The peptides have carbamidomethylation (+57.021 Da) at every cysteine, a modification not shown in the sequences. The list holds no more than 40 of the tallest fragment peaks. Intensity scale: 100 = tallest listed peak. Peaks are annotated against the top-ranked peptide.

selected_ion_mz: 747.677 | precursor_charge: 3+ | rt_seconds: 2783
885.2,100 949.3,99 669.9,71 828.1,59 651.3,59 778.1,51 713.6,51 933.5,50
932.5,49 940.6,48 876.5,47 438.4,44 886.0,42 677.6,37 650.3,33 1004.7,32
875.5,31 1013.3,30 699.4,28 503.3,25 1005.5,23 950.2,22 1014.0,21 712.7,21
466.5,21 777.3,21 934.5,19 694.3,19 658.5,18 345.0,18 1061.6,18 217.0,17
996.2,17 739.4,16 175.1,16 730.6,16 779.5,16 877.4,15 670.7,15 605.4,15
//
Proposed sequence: no peptide assigned

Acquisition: Proteins were subjected to digestion with trypsin. Spectra from Orbitrap Fusion, fragmentation method HCD. MS2 resolution: low (0.5 m/z tolerance).